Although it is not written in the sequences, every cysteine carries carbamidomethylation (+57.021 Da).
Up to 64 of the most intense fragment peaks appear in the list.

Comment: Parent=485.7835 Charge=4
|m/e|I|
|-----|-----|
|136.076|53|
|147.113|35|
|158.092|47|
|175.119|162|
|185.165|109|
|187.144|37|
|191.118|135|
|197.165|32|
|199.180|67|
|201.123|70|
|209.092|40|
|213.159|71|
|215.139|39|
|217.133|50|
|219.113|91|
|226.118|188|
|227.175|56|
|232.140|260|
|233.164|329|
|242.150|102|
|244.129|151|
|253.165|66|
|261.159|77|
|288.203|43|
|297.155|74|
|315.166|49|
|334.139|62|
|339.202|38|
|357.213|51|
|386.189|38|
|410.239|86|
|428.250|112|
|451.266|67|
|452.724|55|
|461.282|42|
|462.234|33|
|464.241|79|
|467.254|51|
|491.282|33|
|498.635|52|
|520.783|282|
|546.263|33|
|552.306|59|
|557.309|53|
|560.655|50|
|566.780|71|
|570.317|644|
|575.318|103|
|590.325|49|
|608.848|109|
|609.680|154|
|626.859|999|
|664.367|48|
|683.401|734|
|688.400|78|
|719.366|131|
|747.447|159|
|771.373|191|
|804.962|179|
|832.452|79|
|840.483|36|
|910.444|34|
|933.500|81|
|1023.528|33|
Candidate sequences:
1. IFADKLIVIRPQGQEGR, probability 99%
PTMs: none
Formula: C87H146N26O24
Precursor mass error: +2.3 ppm
Explained intensity: 78%
Cleavages seen: 13 of 16
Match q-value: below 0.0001
Protein match: Lipopolysaccharide export system protein LptA (lptA, B6EMA4)
Protein positions: 60-76
Organism: Aliivibrio salmonicida
Observed mass: 1939.105 Da
Order taken from the database: P11-Q12, G13-E15
Fragment assignments:
  158.09 y1-NH3
  175.12 y1
  185.17 IV-CO internal
  191.12 FA-CO internal
  199.18 LI-CO internal
  213.16 IV internal
  219.11 FA internal
  226.12 PQ internal
  227.18 LI internal
  232.14 y2
  233.16 a2
  244.13 DK internal
  261.16 b2
  315.17 ADK internal
  334.14 FAD internal
  357.21 DKL internal
  386.19 y7++
  428.25 ADKL internal
  462.23 FADK internal
  464.24 y8++
  498.64 y13+++
  520.78 y9++
  546.26 y5
  557.31 b5-H2O
  560.66 y15+++
  570.32 y10++
  575.32 b5
  609.68 y16+++
  626.86 y11++
  683.40 y12++
  688.40 b6
  747.45 y13++
  771.37 y7
  804.96 y14++
  840.48 y15++
  910.44 y8-NH3
  1023.53 y9-NH3

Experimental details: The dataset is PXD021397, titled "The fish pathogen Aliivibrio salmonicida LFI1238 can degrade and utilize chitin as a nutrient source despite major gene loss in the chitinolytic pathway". This one is from Aliivibrio salmonicida LFI1238. Conditions of this sample: strain: LFI1238; medium: minimal medium with 1% beta-chitin as sole carbon source; time: mid-exponential phase. Digested with trypsin. Run on Q Exactive, fragmented with HCD.